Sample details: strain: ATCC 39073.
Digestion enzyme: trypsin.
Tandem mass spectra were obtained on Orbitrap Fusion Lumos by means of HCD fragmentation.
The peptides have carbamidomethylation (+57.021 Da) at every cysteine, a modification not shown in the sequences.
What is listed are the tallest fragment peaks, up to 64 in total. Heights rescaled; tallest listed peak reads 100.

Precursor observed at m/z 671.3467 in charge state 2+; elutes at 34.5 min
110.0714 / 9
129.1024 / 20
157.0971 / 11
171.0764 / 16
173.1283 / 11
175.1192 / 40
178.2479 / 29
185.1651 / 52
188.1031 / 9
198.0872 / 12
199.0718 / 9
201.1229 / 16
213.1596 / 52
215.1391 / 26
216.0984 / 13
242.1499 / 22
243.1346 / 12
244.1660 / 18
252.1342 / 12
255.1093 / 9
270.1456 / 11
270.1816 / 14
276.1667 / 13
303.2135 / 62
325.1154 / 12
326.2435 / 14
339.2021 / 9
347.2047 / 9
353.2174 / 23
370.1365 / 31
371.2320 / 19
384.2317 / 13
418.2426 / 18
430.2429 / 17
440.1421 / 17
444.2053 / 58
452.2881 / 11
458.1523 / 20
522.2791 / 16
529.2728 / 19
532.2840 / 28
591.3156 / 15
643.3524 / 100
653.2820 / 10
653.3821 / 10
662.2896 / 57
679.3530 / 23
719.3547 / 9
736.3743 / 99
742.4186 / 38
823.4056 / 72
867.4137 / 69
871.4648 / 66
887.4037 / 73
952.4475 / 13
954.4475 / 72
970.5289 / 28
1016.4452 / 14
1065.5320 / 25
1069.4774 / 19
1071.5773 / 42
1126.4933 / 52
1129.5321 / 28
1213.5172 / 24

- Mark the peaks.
  - 175.1192: y_1
- 529.2728: y_4
- 887.4037: y_7
- 444.2053: y_7^2
- 1016.4452: y_8
- 1129.5321: y_9
- 213.1596: b_2
- 326.2435: b_3
- 823.4056: y_7-64
- 952.4475: y_8-64
- 1065.5320: y_9-64
- 185.1651: a_2

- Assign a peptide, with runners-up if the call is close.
  IVLEPM(ox)NPQER (99%)
Probably co-isolated: QSGDSMGFNAATR, 2+, precursor 671.30. Ions: b_2 216.0984, y_2 276.1667, y_3 347.2047, y_4 418.2426, y_5 532.2840, y_6 679.3530, y_7 736.3743, y_8 867.4137, y_9 954.4475, y_10 1069.4774, y_11 1126.4933